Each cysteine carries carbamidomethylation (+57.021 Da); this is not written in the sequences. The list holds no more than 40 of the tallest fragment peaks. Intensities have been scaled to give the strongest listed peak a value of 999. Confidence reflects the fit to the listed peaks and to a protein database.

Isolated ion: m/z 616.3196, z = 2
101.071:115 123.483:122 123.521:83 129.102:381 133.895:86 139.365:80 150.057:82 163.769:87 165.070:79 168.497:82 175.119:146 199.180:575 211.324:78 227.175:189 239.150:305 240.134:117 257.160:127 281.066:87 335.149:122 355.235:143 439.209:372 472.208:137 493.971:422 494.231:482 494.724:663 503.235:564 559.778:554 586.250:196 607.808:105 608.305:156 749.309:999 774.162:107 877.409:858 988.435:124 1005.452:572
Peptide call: ILQKYNHCR
Confidence: 99%
Formula: C53H86N18O14S | Precursor mass error: -3.7 ppm | Intensity explained: 65% | Protein: UTP--glucose-1-phosphate uridylyltransferase (UGP2, Q16851) | Location: 174-182 | Stretches of unproven order: none
Fragment ions:
101.071 115 immonium Q
123.483 122 ?
123.521 83 ?
129.102 381 ?
133.895 86 ?
139.365 80 ?
150.057 82 ?
163.769 87 ?
165.070 79 ?
168.497 82 ?
175.119 146 y1
199.180 575 a2
211.324 78 ?
227.175 189 b2
239.150 305 ?
240.134 117 ?
257.160 127 internal QK
281.066 87 ?
335.149 122 y2
355.235 143 b3
439.209 372 y6^2
472.208 137 y3
493.971 422 ?
494.231 482 ?
494.724 663 y7-NH3^2
503.235 564 y7^2
559.778 554 y8^2
586.250 196 y4
607.808 105 p-NH3^2
608.305 156 p-NH3^2 13C
749.309 999 y5
774.162 107 ?
877.409 858 y6
988.435 124 y7-NH3
1005.452 572 ?

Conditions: Sample organism: Homo sapiens. The study asks which proteins released by acute myeloid leukemia blasts, either as soluble secreted factors or in extracellular vesicles such as exosomes, might mediate apoptosis resistance as measured by the Anti-Apoptotic Index. This part holds 10 runs in two series (A and B, five each). Sample details: clinical group: acute myeloid leukemia; method: Q Exactive LC-MS/MS. Protein digestion was performed with trypsin. The peptide ions were fragmented by HCD.